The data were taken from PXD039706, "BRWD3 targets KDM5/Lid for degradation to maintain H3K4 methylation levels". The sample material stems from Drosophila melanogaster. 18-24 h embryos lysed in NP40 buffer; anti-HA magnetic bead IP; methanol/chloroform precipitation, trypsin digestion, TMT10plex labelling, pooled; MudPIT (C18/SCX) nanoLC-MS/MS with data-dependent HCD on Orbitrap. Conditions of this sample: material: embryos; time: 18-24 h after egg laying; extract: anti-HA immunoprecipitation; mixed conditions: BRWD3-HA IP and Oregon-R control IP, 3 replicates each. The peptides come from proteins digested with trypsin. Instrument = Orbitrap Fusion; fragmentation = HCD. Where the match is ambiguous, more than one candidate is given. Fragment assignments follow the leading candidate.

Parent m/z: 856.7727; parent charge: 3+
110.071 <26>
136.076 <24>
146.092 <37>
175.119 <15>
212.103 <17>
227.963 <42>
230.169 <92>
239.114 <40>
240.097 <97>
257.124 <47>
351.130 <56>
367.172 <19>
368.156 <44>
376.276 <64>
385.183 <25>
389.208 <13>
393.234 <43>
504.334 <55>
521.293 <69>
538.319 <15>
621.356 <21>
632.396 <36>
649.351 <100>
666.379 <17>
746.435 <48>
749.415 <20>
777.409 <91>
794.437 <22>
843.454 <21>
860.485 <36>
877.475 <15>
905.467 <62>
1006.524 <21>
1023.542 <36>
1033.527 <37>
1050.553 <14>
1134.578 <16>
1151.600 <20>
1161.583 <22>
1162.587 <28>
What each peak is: 376.276: y(1), 504.334: y(2), 632.396: y(3), 746.435: y(4), 860.485: y(5), 1023.542: y(6), 1151.600: y(7), 393.234: b(1), 521.293: b(2), 649.351: b(3), 777.409: b(4), 905.467: b(5), 1033.527: b(6), 1161.583: b(7), 843.454: y(5)-NH3, 1006.524: y(6)-NH3, 1134.578: y(7)-NH3, 621.356: a(3), 749.415: a(4), 877.475: a(5), 257.124: internal-QQ, 385.183: internal-QQQ, 136.076: imm(Y), 230.169: tag ion, 1162.587: b(7) iso1
Call: (tmt)-YQQQQQQQQQYNNQQK(tmt) [99%]
Modifications: a TMT 6/10/11-plex tag on the N-terminus and a TMT 6/10/11-plex tag on K16
Monoisotopic mass: 2567.2883 Da
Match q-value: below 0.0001
Measured neutral mass: 2567.296 Da
Order not shown by the fragments: none